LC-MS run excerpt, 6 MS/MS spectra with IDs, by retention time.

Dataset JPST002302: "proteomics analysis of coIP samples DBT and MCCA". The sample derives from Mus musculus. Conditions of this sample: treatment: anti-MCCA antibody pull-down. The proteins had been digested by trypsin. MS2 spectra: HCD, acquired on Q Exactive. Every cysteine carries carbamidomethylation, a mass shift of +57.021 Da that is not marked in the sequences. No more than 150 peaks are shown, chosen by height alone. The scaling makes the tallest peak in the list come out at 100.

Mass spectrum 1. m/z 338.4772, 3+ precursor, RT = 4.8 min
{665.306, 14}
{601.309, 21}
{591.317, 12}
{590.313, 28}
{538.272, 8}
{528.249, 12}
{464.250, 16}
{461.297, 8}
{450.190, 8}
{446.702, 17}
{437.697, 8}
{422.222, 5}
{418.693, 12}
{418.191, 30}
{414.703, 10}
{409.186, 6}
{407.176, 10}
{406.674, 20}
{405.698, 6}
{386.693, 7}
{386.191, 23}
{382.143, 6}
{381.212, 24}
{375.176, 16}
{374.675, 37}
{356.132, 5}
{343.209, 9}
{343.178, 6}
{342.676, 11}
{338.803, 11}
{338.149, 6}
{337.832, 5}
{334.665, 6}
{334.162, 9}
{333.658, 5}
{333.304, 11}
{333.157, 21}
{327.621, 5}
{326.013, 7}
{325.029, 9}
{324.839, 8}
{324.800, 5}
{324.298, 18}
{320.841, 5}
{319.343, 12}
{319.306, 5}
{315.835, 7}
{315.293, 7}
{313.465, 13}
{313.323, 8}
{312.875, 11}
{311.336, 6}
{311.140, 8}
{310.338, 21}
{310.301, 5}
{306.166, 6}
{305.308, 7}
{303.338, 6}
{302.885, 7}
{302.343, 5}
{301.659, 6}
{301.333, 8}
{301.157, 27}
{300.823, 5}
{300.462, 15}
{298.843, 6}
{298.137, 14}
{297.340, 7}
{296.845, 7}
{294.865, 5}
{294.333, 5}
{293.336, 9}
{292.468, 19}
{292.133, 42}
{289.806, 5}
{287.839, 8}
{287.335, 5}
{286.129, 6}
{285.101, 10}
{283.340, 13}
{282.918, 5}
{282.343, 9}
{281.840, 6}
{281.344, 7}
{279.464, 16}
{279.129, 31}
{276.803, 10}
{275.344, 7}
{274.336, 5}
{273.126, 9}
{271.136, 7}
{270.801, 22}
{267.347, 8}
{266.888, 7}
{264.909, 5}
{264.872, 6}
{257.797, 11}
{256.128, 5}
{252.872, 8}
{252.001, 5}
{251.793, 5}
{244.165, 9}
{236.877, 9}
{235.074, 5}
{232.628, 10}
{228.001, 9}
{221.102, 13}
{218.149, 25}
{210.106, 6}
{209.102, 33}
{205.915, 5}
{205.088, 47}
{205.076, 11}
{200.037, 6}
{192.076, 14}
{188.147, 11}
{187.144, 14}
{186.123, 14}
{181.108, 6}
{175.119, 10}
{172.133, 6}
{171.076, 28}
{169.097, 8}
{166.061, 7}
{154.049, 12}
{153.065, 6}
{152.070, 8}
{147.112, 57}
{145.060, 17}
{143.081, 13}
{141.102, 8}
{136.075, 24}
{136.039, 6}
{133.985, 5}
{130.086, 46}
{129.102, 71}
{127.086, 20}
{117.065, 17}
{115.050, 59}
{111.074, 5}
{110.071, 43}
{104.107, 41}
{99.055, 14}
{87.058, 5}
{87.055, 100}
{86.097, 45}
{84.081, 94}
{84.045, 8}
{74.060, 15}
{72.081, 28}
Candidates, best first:
- GGSM(+15.99)HM(+15.99)YAK, probability 99%
Mods: oxidation on M4 and oxidation on M6 | Elemental formula: C41H64N12O14S2 | Measured neutral mass: 1012.410 Da
What each peak is:
74.060,y1^2+
84.081,K-17 immonium
87.055,a2
110.071,H immonium
111.074,H immonium isotope
115.050,b2
129.102,y1-18
130.086,y1-17
136.075,Y immonium
147.112,y1
218.149,y2
300.462,y7^3+
301.157,y5-64^2+
301.659,y5-64^2+ isotope
333.157,y5^2+
333.658,y5^2+ isotope
374.675,y6-64^2+
375.176,y6-64^2+ isotope
381.212,y3
382.143,int(M(+15.99)YA)
406.674,y6^2+
407.176,y6^2+ isotope
418.191,y7-64^2+
418.693,y7-64^2+ isotope
450.190,y7^2+
464.250,y4-64
528.249,y4
601.309,y5-64
665.306,y5

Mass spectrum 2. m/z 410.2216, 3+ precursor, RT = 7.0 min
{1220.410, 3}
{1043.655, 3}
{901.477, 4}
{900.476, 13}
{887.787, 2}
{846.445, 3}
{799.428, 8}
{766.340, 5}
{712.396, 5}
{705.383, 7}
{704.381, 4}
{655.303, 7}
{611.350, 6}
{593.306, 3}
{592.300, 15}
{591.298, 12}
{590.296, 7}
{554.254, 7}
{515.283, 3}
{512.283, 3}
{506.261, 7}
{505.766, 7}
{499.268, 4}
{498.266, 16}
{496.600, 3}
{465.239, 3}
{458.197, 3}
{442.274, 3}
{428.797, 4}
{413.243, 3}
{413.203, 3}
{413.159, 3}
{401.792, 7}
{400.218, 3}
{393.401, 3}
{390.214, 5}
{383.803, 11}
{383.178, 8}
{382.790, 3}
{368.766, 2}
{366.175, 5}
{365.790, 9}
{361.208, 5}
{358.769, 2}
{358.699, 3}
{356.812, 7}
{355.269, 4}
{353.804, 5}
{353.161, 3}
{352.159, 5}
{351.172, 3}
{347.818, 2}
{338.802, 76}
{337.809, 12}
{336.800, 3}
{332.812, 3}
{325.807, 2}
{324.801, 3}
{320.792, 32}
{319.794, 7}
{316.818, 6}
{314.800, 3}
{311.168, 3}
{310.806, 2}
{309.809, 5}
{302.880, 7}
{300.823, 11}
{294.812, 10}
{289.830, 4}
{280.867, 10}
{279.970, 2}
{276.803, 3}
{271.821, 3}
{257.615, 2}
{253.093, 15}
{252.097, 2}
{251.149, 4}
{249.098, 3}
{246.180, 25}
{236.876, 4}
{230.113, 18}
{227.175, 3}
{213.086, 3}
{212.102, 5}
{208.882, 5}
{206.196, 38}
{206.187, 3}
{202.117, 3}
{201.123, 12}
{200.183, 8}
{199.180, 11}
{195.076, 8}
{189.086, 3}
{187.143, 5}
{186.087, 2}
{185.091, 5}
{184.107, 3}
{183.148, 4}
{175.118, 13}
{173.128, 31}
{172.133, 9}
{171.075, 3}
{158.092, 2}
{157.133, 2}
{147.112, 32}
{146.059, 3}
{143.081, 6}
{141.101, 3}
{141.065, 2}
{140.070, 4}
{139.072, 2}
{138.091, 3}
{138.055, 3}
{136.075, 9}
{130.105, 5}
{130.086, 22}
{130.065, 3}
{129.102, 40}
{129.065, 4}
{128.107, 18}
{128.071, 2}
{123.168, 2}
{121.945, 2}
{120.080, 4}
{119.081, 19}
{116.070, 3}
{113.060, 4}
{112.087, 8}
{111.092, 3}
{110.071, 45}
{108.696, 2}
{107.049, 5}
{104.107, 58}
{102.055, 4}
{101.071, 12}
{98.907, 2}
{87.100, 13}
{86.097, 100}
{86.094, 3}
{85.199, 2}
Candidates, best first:
- VTQTSTIHDVK, probability 99%
Mods: none | Elemental formula: C52H89N15O19 | Measured neutral mass: 1227.643 Da
What each peak is:
86.097,L/I immonium
87.100,L/I immonium isotope
101.071,Q immonium
110.071,H immonium
129.102,y1-18
130.086,y1-17
130.105,y1-18 isotope
147.112,y1
173.128,a2
201.123,b2
246.180,y2
311.168,b3-18
352.159,int(HDV)
353.161,int(HDV) isotope
361.208,y3
366.175,int(IHD)
400.218,y7^2+
413.203,b4-17
498.266,y4
499.268,y4 isotope
505.766,y9-18^2+
506.261,y9-17^2+
611.350,y5
712.396,y6
799.428,y7
900.476,y8
901.477,y8 isotope

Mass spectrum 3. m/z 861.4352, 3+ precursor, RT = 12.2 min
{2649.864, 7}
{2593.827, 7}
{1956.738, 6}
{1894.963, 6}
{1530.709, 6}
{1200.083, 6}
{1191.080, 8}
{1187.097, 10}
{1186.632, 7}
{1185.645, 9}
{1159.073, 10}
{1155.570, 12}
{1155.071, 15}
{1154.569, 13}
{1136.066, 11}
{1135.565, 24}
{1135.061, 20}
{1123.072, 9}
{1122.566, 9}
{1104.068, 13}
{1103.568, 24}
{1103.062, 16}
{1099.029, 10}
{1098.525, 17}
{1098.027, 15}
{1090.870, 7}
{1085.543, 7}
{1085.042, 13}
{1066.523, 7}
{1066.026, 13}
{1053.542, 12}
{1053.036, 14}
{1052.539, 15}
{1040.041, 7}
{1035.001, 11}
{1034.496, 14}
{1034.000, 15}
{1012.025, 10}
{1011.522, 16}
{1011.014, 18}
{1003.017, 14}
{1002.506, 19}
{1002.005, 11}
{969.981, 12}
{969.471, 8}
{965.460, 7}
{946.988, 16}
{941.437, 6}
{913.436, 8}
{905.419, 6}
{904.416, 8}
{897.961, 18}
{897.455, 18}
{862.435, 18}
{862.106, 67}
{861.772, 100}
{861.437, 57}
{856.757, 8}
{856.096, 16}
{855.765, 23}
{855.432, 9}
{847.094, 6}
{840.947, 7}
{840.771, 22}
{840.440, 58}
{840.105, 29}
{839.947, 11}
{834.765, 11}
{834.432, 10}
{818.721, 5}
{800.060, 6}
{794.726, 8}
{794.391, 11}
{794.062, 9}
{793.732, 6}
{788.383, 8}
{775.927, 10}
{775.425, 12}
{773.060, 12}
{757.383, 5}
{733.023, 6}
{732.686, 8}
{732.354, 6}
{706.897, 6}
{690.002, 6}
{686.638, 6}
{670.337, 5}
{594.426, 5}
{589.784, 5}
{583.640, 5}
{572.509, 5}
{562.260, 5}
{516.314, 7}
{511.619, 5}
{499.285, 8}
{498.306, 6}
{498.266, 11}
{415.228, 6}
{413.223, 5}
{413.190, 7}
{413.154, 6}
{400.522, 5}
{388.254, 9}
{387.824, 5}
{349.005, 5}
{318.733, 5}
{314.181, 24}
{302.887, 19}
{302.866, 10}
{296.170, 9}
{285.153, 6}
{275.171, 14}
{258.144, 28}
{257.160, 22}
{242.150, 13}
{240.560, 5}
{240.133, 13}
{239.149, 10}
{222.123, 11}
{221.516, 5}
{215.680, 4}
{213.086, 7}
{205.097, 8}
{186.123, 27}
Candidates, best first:
- GKQTM(+15.99)QVDEHARPQTTLEQLQK, probability 99%
Mods: oxidation on M5 | Elemental formula: C107H180N34O38S | Measured neutral mass: 2581.284 Da
What each peak is:
186.123,b2
257.160,y2-18
258.144,y2-17
275.171,y2
296.170,b3-18
314.181,b3
388.254,y3
415.228,b4
498.266,b5-64
498.306,y4-18
499.285,y4-17
516.314,y4
562.260,b5
670.337,int(PQTTLE)
706.897,y12^2+
775.425,y13^2+
775.927,y13^2+ isotope
839.947,y14^2+
840.105,p-64^3+
840.440,p-64^3+ isotope
840.771,p-64^3+ 2nd isotope
855.432,p-18^3+
855.765,p-17^3+
856.096,p-17^3+ isotope
861.437,p^3+
861.772,p^3+ isotope
862.106,p^3+ 2nd isotope
862.435,p^3+ 3rd isotope
897.455,y15^2+
897.961,y15^2+ isotope
904.416,b8
905.419,b8 isotope
946.988,y16^2+
969.471,b17^2+
969.981,b17^2+ isotope
1002.005,y17-18^2+
1002.506,y17-17^2+
1011.014,y17^2+
1011.522,y17^2+ isotope
1012.025,y17^2+ 2nd isotope
1034.000,b18^2+
1034.496,b18^2+ isotope
1035.001,b18^2+ 2nd isotope
1098.027,b19^2+
1098.525,b19^2+ isotope
1099.029,b19^2+ 2nd isotope
1103.062,y19-64^2+
1103.568,y19-64^2+ isotope
1104.068,y19-64^2+ 2nd isotope
1135.061,y19^2+
1135.565,y19^2+ isotope
1136.066,y19^2+ 2nd isotope
1154.569,b20^2+
1155.071,b20^2+ isotope
1155.570,b20^2+ 2nd isotope
1185.645,y10

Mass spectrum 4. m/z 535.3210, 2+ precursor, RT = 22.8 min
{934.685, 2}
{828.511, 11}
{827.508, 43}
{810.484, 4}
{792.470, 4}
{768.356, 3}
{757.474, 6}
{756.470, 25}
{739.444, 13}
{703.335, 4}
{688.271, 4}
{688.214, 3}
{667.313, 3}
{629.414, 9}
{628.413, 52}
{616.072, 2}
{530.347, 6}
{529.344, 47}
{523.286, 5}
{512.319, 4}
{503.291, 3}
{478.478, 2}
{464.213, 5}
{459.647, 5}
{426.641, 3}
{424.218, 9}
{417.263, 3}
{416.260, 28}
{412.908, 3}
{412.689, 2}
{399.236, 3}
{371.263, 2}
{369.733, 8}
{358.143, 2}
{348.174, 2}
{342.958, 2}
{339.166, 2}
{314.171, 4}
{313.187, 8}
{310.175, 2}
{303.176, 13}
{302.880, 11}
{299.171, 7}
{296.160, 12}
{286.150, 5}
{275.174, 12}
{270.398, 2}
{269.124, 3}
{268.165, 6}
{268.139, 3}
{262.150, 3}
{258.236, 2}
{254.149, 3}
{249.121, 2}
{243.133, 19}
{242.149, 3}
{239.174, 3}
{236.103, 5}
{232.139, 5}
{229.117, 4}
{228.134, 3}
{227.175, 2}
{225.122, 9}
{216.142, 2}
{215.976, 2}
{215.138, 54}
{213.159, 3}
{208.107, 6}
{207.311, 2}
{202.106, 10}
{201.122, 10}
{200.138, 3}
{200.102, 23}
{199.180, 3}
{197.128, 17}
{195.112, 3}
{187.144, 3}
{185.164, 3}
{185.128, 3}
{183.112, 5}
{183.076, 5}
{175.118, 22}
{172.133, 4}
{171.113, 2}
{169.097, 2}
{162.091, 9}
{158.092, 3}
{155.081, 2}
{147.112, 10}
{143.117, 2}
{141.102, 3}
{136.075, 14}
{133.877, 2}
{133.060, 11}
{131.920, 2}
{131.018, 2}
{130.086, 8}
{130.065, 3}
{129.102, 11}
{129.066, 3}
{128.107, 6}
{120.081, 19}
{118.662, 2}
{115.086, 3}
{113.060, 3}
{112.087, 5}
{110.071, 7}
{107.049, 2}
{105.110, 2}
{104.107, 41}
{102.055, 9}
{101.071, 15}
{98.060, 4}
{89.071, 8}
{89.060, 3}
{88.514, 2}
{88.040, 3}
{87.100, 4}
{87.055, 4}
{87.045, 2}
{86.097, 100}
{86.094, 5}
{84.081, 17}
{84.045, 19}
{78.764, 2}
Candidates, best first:
- ELAQVLLQR, probability 99%
Mods: none | Elemental formula: C47H84N14O14 | Measured neutral mass: 1068.627 Da
What each peak is:
84.045,E-18 immonium
86.097,L/I immonium
87.100,L/I immonium isotope
101.071,Q immonium
102.055,a1
112.087,R-17 immonium
158.092,y1-17
175.118,y1
185.128,int(LA)
185.164,int(VL-28)
199.180,int(LL-28)
200.102,int(AQ)
200.138,int(QV-28)
213.159,int(VL)
215.138,a2
216.142,a2 isotope
225.122,b2-18
227.175,int(LL)
228.134,int(QV)
242.149,int(LQ)
243.133,b2
286.150,y2-17
296.160,b3-18
299.171,int(AQV)
303.176,y2
313.187,int(LAQ)
314.171,b3
399.236,y3-17
416.260,y3
417.263,y3 isotope
424.218,b4-18
512.319,y4-17
523.286,b5-18
529.344,y4
530.347,y4 isotope
628.413,y5
629.414,y5 isotope
739.444,y6-17
756.470,y6
757.474,y6 isotope
810.484,y7-17
827.508,y7
828.511,y7 isotope

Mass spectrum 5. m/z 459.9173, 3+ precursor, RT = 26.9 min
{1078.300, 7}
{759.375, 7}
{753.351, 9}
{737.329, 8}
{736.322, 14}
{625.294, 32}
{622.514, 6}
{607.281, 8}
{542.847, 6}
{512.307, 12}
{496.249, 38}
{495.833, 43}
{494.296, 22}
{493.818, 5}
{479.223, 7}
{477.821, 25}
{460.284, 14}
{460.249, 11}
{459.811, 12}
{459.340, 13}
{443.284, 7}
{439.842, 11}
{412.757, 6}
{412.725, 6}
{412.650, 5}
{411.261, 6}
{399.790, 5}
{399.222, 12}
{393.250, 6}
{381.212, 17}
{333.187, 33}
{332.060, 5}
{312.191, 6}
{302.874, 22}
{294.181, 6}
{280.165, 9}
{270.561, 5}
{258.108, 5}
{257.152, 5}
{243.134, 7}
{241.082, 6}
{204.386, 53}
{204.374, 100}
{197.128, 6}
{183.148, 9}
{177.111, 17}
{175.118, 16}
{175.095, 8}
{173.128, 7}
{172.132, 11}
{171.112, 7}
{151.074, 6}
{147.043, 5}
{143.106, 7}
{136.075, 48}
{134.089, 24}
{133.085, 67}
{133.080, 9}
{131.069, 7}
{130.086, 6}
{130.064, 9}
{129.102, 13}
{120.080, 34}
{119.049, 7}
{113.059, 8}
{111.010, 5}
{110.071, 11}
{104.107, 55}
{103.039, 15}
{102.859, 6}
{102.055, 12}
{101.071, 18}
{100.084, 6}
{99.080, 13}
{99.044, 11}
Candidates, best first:
- TPISLLQEYGTR, probability 99%
Mods: none | Elemental formula: C61H100N16O20 | Measured neutral mass: 1376.730 Da
What each peak is:
101.071,Q immonium
102.055,E immonium
136.075,Y immonium
171.112,a2
175.118,y1
294.181,b3-18
312.191,b3
333.187,y3
381.212,b4-18
399.222,b4
411.261,int(PISL)
479.223,y4-17
494.296,b5-18
496.249,y4
512.307,b5
607.281,y5-18
625.294,y5
736.322,y6-17
737.329,y6-17 isotope
753.351,y6

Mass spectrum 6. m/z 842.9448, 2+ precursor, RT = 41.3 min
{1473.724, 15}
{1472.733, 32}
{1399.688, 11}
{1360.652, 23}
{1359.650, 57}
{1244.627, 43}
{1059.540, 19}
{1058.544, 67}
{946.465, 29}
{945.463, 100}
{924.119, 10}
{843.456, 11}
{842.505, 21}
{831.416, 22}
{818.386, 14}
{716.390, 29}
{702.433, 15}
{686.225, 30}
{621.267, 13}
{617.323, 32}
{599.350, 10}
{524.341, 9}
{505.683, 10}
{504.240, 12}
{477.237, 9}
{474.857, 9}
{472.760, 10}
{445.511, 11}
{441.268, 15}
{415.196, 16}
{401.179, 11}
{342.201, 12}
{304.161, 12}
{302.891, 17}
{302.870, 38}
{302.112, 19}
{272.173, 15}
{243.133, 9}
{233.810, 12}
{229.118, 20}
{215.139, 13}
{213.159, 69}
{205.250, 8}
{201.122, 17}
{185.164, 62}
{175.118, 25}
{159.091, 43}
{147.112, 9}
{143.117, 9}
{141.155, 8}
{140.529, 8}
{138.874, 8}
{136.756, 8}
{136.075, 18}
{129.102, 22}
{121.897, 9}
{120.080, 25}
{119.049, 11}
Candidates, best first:
- VLLDWINDVLAEER, probability 99%
Mods: none | Elemental formula: C76H121N19O24 | Measured neutral mass: 1683.875 Da
What each peak is:
159.091,W immonium
175.118,y1
185.164,a2
201.122,int(LD-28)
213.159,b2
229.118,int(LD)
302.112,int(DW)
304.161,y2
342.201,int(LLD)
415.196,y3-18
441.268,b4
504.240,y4
617.323,y5
716.390,y6
831.416,y7
945.463,y8
946.465,y8 isotope
1058.544,y9
1059.540,y9 isotope
1244.627,y10
1359.650,y11
1360.652,y11 isotope
1472.733,y12
1473.724,y12 isotope